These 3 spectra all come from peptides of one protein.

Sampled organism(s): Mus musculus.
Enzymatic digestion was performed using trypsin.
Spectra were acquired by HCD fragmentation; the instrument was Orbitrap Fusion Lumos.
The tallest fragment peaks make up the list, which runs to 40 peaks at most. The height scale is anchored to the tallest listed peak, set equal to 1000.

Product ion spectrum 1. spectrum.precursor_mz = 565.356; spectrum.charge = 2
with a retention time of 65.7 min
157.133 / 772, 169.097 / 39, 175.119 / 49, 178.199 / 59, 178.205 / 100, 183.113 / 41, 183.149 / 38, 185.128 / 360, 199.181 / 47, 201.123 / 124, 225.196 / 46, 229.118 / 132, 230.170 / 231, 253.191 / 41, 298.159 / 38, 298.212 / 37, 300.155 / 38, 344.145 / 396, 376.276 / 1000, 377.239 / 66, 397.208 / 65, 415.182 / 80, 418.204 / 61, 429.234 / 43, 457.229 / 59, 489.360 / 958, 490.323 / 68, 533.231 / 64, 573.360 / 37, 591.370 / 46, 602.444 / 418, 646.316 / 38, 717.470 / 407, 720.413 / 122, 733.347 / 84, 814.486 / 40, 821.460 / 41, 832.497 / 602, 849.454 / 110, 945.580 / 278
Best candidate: AILDDLLK[+229.1629] - 99%
Fragment assignments: 376.276: y1, 489.360: y2, 602.444: y3, 717.470: y4, 832.497: y5, 945.580: y6, 185.128: b2, 298.212: b3, 814.486: y5-18, 157.133: a2, 201.123: LD-28 internal, 229.118: LD internal, 344.145: LDD internal, 457.229: ILDD internal, 230.170: cleaved tag

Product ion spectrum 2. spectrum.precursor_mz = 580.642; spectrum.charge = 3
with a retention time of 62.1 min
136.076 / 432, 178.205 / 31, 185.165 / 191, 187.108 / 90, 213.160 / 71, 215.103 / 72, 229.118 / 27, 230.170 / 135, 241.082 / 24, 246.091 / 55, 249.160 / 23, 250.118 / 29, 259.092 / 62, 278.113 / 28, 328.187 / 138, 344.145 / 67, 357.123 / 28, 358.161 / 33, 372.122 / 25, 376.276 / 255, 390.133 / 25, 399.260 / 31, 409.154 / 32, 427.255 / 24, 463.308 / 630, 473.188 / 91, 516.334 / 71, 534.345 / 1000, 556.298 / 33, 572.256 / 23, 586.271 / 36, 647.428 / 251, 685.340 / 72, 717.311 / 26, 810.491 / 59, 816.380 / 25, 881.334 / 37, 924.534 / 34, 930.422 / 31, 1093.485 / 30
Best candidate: LVDVEEMNYLASK[+229.1629] - 99%
Fragment assignments: 376.276: y1, 463.308: y2, 534.345: y3, 647.428: y4, 810.491: y5, 924.534: y6, 213.160: b2, 328.187: b3, 427.255: b4, 556.298: b5, 685.340: b6, 816.380: b7, 930.422: b8, 1093.485: b9, 516.334: y3-18, 185.165: a2, 399.260: a4, 187.108: VD-28 internal, 215.103: VD internal, 229.118: VE internal, 241.082: EE-18 internal, 246.091: MN internal, 250.118: NY-28 internal, 259.092: EE internal, 278.113: NY internal, 344.145: DVE internal, 358.161: VEE internal, 372.122: EEM-18 internal, 390.133: EEM internal, 409.154: MNY internal, 473.188: DVEE internal, 136.076: imm Y, 230.170: cleaved tag

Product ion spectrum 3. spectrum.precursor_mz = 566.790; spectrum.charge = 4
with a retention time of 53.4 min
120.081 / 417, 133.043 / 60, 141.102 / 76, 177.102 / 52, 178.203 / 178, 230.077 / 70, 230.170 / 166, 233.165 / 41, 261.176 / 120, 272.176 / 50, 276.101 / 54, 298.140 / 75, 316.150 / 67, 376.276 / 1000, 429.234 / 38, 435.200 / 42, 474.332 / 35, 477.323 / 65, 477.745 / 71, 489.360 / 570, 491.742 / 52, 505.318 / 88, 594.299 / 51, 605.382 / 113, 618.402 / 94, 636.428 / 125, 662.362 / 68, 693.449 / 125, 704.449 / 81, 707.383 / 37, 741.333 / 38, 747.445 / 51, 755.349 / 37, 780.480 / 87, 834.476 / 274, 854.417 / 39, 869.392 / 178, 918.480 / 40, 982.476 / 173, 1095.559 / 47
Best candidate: GAM[+15.9949]ITHQNIINDC[+57.0215]SGFIK[+229.1629] - 99%
Fragment assignments: 376.276: y1, 489.360: y2, 636.428: y3, 693.449: y4, 780.480: y5, 276.101: b3, 755.349: b7, 869.392: b8, 435.200: b8^2, 982.476: b9, 491.742: b9^2, 1095.559: b10, 918.480: b9-64, 230.077: ND internal, 120.081: imm F, 133.043: imm C(cam), 230.170: cleaved tag

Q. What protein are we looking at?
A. Long-chain-fatty-acid--CoA ligase 1 (Acsl1, P41216).

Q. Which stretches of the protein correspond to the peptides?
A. GAMITHQNIINDCSGFIK (286-303), LVDVEEMNYLASK (492-504), AILDDLLK (634-641).

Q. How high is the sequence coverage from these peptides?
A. 6% coverage, from 39 of 699 residues.